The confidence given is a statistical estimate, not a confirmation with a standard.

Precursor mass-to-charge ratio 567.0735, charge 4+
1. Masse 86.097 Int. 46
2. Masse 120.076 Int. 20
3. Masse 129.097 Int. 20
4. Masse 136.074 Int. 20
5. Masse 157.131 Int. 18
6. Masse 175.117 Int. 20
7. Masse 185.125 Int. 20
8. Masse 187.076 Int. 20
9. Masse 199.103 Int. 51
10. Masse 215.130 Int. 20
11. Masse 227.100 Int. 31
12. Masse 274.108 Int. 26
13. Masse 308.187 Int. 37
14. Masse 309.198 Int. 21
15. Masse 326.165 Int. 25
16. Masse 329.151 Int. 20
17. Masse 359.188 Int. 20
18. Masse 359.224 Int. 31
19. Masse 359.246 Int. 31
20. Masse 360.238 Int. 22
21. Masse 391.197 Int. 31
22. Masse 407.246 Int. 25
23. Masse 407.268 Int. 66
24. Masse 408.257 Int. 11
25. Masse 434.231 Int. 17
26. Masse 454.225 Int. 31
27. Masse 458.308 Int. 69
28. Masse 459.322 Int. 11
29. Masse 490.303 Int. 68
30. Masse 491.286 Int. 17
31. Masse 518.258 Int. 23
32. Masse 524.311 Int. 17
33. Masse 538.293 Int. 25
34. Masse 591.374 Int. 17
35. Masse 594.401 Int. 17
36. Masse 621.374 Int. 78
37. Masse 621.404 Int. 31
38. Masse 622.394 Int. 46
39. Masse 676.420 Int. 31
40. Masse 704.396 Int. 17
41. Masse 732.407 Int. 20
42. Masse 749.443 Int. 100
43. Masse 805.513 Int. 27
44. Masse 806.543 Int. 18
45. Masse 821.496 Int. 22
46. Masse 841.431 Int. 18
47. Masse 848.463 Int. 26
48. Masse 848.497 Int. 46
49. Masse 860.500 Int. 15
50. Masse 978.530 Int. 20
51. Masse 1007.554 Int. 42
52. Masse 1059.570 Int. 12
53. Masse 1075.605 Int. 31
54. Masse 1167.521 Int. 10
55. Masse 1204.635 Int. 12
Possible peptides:
1) LAPPLVTLLSGEPEVQYVALR 90%
PTMs: none
Formula: C105H173N25O30
Calculated mass: 2264.2780 Da
Mass error: -5.8 ppm
Matched intensity: 39%
Bonds covered: 8 of 20
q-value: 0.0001
Taxon: Homo sapiens
Neutral mass: 2264.265 Da
Residues the ladder does not order: L1-A2, P3-L8, L9-E14, A19-L20
Peak annotations:
- y6, 749.44
- y5, 621.37
- y4, 458.31
- internal-PPLV, 407.27
- y7, 848.50
- imm L/I, 86.10
- internal-VQY, 391.20
- internal-PEVQ, 454.23
- y3, 359.25
- b8, 805.51
- imm Y, 136.07
- y1, 175.12
- b2, 185.13
- y6-17, 732.41
- a2, 157.13

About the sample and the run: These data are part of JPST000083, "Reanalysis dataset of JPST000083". organism=Homo sapiens. iPSC protein digest analysed without prefractionation on a two-meter monolithic silica C18 capillary column coupled to a TripleTOF 5600; data searched with ProteinPilot, X!Tandem and Comet against UniProt/Swiss-Prot human. Sample details: strain: 414C2 induced pluripotent stem cell line; material: cells. Protein digestion was performed with trypsin. Tandem mass spectra were obtained on TripleTOF 5600.